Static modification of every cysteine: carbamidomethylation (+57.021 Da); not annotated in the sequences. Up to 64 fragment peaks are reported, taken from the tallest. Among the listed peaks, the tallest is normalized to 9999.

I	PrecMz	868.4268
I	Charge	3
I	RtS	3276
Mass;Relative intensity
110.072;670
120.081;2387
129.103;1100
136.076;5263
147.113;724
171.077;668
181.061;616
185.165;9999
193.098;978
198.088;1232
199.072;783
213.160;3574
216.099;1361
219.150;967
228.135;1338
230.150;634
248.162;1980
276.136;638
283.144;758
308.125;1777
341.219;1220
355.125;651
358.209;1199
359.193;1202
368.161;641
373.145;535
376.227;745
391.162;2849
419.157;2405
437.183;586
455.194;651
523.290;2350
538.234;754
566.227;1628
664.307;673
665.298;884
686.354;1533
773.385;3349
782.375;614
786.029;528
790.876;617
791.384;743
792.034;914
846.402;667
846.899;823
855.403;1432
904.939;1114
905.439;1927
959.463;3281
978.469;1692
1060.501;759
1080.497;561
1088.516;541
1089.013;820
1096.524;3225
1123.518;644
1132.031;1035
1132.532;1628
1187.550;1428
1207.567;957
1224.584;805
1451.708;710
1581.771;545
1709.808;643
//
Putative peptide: IVQSGYFVEENLQHWSYFQTK
Match confidence: high
Chemical formula: C122H171N29O35
Calculated monoisotopic mass: 2602.2492 Da
Mass error: +3.6 ppm
Bond coverage: 16 of 20
Observed mass: 2602.259 Da
Residues whose order the peaks leave open: I1-V2, G5-Y6, N11-L12, F18-Q19
Fragment annotation: 185.165 -> a2, 136.076 -> immonium Y, 213.160 -> b2, 773.385 -> y6, 959.463 -> y7, 1096.524 -> y8, 120.081 -> immonium F, 523.290 -> y4, 248.162 -> y2, 905.439 -> y14++ 13C, 308.125 -> int(SGY), 978.469 -> y15++, 1132.532 -> y18++ 13C, 686.354 -> y5, 855.403 -> y13++, 1187.550 -> y19-NH3++, 216.099 -> int(QS), 228.135 -> int(VQ), 198.088 -> int(QS-H2O), 341.219 -> b3, 359.193 -> y3-NH3, 358.209 -> y3-H2O, 904.939 -> y14++, 129.103 -> y1-H2O, 1132.031 -> y18++, 1207.567 -> y9-NH3, 846.899 -> y13-H2O++ 13C, 1089.013 -> y17++ 13C, 1224.584 -> y9, 791.384 -> y12++ 13C, 147.113 -> y1, 1451.708 -> y11, 110.072 -> immonium H, 846.402 -> y13-H2O++, 455.194 -> int(SGYF), 1123.518 -> y18-NH3++, 1709.808 -> y13, 368.161 -> int(GYF), 276.136 -> int(FQ), 230.150 -> y2-H2O, 790.876 -> y12++, 782.375 -> y12-NH3++, 437.183 -> int(WSY), 1088.516 -> y17++

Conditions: Species: Homo sapiens. Spectra were acquired by HCD fragmentation.